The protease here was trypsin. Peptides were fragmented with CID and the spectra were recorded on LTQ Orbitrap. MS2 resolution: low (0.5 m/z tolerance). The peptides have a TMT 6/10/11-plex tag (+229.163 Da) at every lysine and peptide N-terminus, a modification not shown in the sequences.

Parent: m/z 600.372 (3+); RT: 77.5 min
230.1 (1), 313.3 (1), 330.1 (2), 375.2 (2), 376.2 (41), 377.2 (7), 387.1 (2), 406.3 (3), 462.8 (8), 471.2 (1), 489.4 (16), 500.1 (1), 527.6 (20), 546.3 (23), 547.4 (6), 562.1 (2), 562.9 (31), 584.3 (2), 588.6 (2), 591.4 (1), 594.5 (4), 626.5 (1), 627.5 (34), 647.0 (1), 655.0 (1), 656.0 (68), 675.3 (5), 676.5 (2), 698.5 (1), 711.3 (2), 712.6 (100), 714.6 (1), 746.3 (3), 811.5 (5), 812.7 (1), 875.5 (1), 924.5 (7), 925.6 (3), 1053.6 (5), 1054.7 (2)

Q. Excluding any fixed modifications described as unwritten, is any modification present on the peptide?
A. No, none to report.

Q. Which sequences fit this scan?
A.
  QILQVIEAEGLK: very strong

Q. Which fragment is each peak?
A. y1 (376.2), y1 iso1 (377.2), b5^2 (406.3), b6^2 (462.8), y2 (489.4), b7^2 (527.6), y3 (546.3), y3 iso1 (547.4), b8^2 (562.9), prec-H2O^3 (594.5), b9^2 (627.5), b10^2 (656.0), y4 (675.3), y4 iso1 (676.5), b11^2 (712.6), y5 (746.3), b5 (811.5), y6 (875.5), b6 (924.5), b6 iso1 (925.6), b7 (1053.6), b7 iso1 (1054.7)

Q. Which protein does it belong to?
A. Polycomb group protein ASXL1 (ASXL1, Q8IXJ9), residues 33 to 44.